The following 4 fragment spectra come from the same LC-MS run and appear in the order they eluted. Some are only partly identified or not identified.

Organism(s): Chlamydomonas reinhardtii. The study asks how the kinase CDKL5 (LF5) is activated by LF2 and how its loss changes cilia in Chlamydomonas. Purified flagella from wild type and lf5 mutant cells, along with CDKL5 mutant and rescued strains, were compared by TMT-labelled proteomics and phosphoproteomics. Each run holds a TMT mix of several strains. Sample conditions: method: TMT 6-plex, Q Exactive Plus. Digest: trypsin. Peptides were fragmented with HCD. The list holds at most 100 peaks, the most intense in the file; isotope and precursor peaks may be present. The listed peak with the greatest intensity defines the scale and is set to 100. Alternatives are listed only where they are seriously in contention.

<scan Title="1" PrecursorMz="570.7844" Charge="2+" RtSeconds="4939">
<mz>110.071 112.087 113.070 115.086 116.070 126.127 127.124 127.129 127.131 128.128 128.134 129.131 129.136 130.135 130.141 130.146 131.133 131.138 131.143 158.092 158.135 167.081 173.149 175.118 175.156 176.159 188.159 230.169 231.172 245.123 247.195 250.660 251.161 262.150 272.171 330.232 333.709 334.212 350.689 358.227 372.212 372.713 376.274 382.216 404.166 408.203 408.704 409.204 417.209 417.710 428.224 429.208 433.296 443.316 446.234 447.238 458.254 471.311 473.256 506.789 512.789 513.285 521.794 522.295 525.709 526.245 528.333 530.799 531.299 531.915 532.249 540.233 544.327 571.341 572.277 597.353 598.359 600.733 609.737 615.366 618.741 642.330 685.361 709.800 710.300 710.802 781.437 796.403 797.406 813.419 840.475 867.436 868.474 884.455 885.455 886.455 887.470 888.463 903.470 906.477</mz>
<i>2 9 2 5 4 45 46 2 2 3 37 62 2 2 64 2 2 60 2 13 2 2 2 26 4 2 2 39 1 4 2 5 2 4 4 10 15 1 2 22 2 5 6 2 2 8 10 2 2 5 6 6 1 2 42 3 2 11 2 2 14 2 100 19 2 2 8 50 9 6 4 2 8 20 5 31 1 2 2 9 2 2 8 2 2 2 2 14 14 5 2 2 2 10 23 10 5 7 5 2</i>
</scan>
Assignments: 175.118 y1+, 262.150 y2+, 446.234 y4+, 358.227 b1+, 471.311 b2+, 528.333 b3+, 158.092 y1-NH3+, 245.123 y2-NH3+, 428.224 y4-H2O+, 429.208 y4-NH3+, 685.361 y7-H3PO4+, 597.353 b4-H3PO4+, 781.437 b6-H3PO4+, 868.474 b7-H3PO4+, 330.232 a1+, 443.316 a2+, 521.794 prec-H3PO4++, 112.087 imm. R-NH3, 230.169 whole tag, 126.127 reporter, 127.124 reporter, 127.129 reporter, 127.131 reporter, 128.128 reporter, 128.134 reporter, 129.131 reporter, 129.136 reporter, 130.135 reporter, 130.141 reporter, 130.146 reporter, 131.133 reporter, 131.138 reporter, 131.143 reporter, 231.172 whole tag isotope, 447.238 y4+ isotope, 522.295 prec-H3PO4++ isotope, 598.359 b4-H3PO4+ isotope
What it could be:
- (+229.16)-QLGS(+79.97)PSSR	85%
- other	15%
Residues the ladder does not order: P5-S6

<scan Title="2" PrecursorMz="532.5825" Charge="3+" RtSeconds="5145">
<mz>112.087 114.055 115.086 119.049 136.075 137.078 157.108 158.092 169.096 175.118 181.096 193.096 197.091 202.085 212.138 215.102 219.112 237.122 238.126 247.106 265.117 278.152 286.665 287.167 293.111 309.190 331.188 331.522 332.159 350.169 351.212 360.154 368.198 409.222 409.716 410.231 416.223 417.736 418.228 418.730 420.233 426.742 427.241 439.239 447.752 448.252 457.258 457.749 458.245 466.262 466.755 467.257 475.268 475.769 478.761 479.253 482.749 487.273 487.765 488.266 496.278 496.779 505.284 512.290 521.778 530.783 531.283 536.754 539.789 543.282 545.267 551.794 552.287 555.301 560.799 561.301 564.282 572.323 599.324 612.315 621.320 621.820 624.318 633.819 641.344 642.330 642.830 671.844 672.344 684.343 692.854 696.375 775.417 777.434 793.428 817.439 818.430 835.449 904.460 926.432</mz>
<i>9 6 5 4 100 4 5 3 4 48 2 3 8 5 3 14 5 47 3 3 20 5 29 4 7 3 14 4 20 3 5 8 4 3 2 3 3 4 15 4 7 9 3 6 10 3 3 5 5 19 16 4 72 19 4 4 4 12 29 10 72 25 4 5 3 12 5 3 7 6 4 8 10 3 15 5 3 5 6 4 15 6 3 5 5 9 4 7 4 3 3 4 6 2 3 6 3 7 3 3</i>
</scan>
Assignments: 175.118 y1+, 475.268 y4+, 572.323 y5+, 286.665 y5++, 545.267 y9++, 114.055 b1+, 215.102 b2+, 157.108 y1-H2O+, 158.092 y1-NH3+, 457.258 y4-H2O+, 458.245 y4-NH3+, 555.301 y5-NH3+, 278.152 y5-NH3++, 641.344 y6-H3PO4+, 447.752 y8-H3PO4++, 496.278 y9-H3PO4++, 536.754 y9-NH3++, 560.799 y10-H3PO4++, 642.330 y11-H3PO4++, 692.854 y12-H3PO4++, 197.091 b2-H2O+, 360.154 b3-H2O+, 926.432 b8-H3PO4+, 350.169 a3+, 237.122 int(TY-CO), 247.106 int(TY-H2O), 265.117 int(TY), 293.111 int(YE), 351.212 int(PPR), 112.087 imm. R-NH3, 136.075 imm. Y, 137.078 imm. Y isotope, 238.126 int(TY-CO) isotope, 287.167 y5++ isotope, 448.252 y8-H3PO4++ isotope, 496.779 y9-H3PO4++ isotope, 561.301 y10-H3PO4++ isotope, 642.830 y11-H3PO4++ isotope
What it could be:
- (+42.01)-ATYEPPRS(+79.97)PGSRR	99%
Residues the ladder does not order: Y3-E4, P5-S8, G10-R12

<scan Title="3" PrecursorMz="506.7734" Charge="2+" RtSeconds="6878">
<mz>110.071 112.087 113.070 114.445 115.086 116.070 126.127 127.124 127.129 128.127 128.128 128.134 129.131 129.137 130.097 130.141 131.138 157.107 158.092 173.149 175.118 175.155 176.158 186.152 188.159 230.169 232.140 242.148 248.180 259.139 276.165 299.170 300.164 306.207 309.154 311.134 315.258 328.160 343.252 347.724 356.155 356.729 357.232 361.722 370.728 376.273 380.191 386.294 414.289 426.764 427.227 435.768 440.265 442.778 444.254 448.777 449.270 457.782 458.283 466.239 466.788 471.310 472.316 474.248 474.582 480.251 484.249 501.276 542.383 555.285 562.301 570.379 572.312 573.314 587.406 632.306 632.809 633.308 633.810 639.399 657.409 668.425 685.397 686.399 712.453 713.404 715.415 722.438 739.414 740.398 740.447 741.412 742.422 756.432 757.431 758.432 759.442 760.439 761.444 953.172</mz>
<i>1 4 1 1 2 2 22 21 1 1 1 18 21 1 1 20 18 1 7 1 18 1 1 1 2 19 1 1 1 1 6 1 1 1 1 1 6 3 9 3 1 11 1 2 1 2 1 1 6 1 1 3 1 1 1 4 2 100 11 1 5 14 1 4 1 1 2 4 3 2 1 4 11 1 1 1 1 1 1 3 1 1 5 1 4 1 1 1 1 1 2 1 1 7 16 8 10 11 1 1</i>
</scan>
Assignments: 175.118 y1+, 276.165 y2+, 343.252 b1+, 414.289 b2+, 471.310 b3+, 570.379 b4+, 157.107 y1-H2O+, 158.092 y1-NH3+, 259.139 y2-NH3+, 444.254 y4-H3PO4+, 501.276 y5-H3PO4+, 572.312 y6-H3PO4+, 639.399 b5-H3PO4+, 740.447 b6-H3PO4+, 315.258 a1+, 386.294 a2+, 542.383 a4+, 457.782 prec-H3PO4++, 112.087 imm. R-NH3, 230.169 whole tag, 126.127 reporter, 127.124 reporter, 127.129 reporter, 128.127 reporter, 128.128 reporter, 128.134 reporter, 129.131 reporter, 129.137 reporter, 130.141 reporter, 131.138 reporter, 458.283 prec-H3PO4++ isotope, 472.316 b3+ isotope, 573.314 y6-H3PO4+ isotope
What it could be:
- (+229.16)-LAGVS(+79.97)TR	75%
- (+229.16)-LAGVST(+79.97)R	15%
The doubt is over which residue is modified.

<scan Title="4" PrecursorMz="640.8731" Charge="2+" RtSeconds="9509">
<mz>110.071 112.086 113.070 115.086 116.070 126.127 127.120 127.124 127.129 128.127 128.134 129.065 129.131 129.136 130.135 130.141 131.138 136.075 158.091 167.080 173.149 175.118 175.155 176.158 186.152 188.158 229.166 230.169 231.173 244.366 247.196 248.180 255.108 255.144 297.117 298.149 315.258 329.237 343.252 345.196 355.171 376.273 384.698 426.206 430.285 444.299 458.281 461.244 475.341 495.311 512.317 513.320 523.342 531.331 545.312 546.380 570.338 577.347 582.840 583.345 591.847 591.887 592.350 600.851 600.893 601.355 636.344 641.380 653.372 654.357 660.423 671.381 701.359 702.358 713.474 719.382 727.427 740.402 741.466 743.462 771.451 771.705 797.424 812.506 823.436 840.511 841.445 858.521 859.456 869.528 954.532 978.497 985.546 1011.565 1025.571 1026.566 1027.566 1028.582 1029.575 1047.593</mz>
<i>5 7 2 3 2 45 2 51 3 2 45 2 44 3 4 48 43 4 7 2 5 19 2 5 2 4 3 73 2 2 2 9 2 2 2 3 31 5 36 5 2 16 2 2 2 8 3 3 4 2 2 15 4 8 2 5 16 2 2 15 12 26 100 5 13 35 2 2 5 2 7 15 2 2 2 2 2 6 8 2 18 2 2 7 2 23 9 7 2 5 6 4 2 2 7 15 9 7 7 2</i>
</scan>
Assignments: 376.273 y1+, 475.341 y2+, 546.380 y3+, 660.423 y4+, 841.445 y5+, 343.252 b1+, 743.462 y5-H3PO4+, 823.436 y5-H2O+, 840.511 y6-H3PO4+, 523.342 b3-H3PO4+, 315.258 a1+, 591.887 prec-H3PO4++, 230.169 whole tag, 126.127 reporter, 127.120 reporter, 127.124 reporter, 127.129 reporter, 128.127 reporter, 128.134 reporter, 129.131 reporter, 129.136 reporter, 130.135 reporter, 130.141 reporter, 131.138 reporter, 231.173 whole tag isotope
What it could be:
- (+229.16)-LPT(+79.97)NAVK(+229.16)	90%
Residues the ladder does not order: none